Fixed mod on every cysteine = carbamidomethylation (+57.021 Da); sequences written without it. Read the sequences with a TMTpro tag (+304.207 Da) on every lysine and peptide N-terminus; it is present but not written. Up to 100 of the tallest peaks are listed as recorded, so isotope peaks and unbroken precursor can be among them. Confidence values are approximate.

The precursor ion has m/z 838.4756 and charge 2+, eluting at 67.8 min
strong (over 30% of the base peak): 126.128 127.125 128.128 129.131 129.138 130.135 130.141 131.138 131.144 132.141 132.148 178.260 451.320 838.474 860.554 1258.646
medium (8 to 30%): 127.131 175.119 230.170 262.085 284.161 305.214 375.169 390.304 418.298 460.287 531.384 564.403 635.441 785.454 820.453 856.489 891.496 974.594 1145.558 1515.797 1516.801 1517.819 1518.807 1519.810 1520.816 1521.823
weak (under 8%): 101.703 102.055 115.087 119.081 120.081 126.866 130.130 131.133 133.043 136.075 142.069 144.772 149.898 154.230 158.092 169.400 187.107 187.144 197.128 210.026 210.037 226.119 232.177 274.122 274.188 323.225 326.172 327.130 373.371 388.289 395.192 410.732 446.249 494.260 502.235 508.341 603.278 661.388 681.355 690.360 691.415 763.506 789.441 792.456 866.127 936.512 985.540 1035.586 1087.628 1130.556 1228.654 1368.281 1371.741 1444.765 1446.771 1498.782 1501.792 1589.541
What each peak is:
ion	m/z
y1+ +R	175.12
y2+ +V	274.19
y4+ +SV	460.29
y7+ +PVE	785.45
y8+ +A	856.49
y9+ +E	985.54
y10+ +C	1145.56
y11+ +L	1258.65
b1+ +I	418.30
b2+ +L	531.38
b3+ +C	691.42
b4+ +E	820.45
b5+ +A	891.50
b7+ +PV	1087.63
y1-NH3+	158.09
a1+	390.30
a4+	792.46
parent++	838.47
internal PVE	326.17
imm. E	102.06
imm. C(cam)	133.04
intact tag	305.21
reporter ion	126.13
reporter ion	127.13
reporter ion	127.13
reporter ion	128.13
reporter ion	129.13
reporter ion	129.14
reporter ion	130.13
reporter ion	130.14
reporter ion	130.14
reporter ion	131.13
reporter ion	131.14
reporter ion	131.14
reporter ion	132.14
reporter ion	132.15
Candidate peptides: {"ILCEAPVESVVR": 0.99}
Mods: only the fixed ones; Elemental formula: C67[13C]7H127N17[15N]2O22S; Calculated monoisotopic mass: 1674.9299 Da; Explained intensity: 61%; Protein match: Aspartate--tRNA ligase, mitochondrial (Dars2, Q8BIP0); Species: Mus musculus; Neutral mass: 1674.937 Da; Residues whose order the peaks leave open: P6-V7, S9-V10

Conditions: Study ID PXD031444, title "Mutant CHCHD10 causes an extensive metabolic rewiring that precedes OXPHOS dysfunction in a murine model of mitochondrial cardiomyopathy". Sample from Mus musculus. Recorded for this sample: material: heart. Protease: trypsin. Instrument = Orbitrap Fusion Lumos; fragmentation = HCD.